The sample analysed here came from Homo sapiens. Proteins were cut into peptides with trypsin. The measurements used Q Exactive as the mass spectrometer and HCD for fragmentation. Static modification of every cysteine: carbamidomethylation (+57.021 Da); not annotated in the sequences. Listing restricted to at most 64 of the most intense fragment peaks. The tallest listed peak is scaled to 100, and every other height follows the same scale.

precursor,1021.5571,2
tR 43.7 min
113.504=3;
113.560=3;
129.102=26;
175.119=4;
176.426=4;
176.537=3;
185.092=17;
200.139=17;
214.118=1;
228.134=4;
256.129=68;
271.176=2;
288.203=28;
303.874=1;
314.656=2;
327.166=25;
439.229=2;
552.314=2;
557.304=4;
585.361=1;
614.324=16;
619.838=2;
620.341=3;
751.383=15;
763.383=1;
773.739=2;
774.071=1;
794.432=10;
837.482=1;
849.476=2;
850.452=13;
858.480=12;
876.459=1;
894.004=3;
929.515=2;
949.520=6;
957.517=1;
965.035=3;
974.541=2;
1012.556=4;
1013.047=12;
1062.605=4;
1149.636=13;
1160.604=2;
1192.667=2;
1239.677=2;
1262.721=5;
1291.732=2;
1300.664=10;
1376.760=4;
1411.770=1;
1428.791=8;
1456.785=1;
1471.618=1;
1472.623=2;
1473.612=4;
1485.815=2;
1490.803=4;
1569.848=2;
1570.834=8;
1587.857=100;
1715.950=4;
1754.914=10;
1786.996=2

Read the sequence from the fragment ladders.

The 2+ precursor at m/z 1021.5571 corresponds to a neutral mass of 2041.100 Da.

y-ion series, C-terminus onward, starting at 19.018 (water plus a proton):
y1 175.119: +156.101 = R
y2 288.203: +113.084 = L/I
y ion 557.304: +269.101 = a stretch that the mass alone does not identify
y ion 614.324: +57.020 = G
y ion 751.383: +137.059 = H
y ion 850.452: +99.069 = V
y ion 949.520: +99.068 = V
y ion 1062.605: +113.085 = L/I
y ion 1149.636: +87.031 = S
y ion 1262.721: +113.085 = L/I
y ion 1376.760: +114.039 = N
y ion 1490.803: +114.043 = N
y ion 1587.857: +97.054 = P
y ion 1715.950: +128.093 = K
y ion 1786.996: +71.046 = A
What remains between the final y ion and the whole peptide (MH+)? 255.11 = a stretch that the mass alone does not identify

b-ion series, N-terminus onward, starting at 1.007 (a proton):
b2 185.092: +184.085 = a gap that could be P + S
b3 256.129: +71.037 = A
b4 327.166: +71.037 = A
b6 552.314: +225.148 = a gap that could be K + P
b ion 1192.667: +640.353 = a stretch that the mass alone does not identify
b ion 1291.732: +99.065 = V
b ion 1428.791: +137.059 = H
b ion 1485.815: +57.024 = G
b ion 1754.914: +269.099 = a stretch that the mass alone does not identify
Beyond the last b ion, up to the whole peptide (MH+, less water): 269.18 = a gap that could be L/I + R

Result: [184.085 Da]AAKPNNLSLVVHG[269.099 Da]LR, incomplete where a mass is shown. L = Leu or Ile.

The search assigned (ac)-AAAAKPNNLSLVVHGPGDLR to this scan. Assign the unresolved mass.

- (ac)-AA: calculated 184.085, observed 184.085
- PGD: calculated 269.101, observed 269.099
The peptide's calculated mass is 2041.107 Da.

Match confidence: 99%
Peak labels:
  175.119 y1+
  185.092 b2+
  200.139 int AK
  214.118 int AAA
  228.134 a3+
  256.129 b3+
  271.176 y2-NH3+
  288.203 y2+
  327.166 b4+
  439.229 int PNNL
  552.314 b6+
  557.304 y5+
  614.324 y6+
  751.383 y7+
  794.432 y15++
  849.476 y16-H2O++
  850.452 y8+
  858.480 y16++
  876.459 b9-NH3+
  894.004 y17++
  929.515 y18++
  949.520 y9+
  965.035 y19++
  1012.556 precursor-H2O++
  1013.047 precursor-NH3++
  1062.605 y10+
  1149.636 y11+
  1192.667 b12+
  1262.721 y12+
  1291.732 b13+
  1376.760 y13+
  1411.770 b14-NH3+
  1428.791 b14+
  1485.815 b15+
  1490.803 y14+
  1569.848 y15-H2O+
  1570.834 y15-NH3+
  1587.857 y15+
  1715.950 y16+
  1754.914 b18+
  1786.996 y17+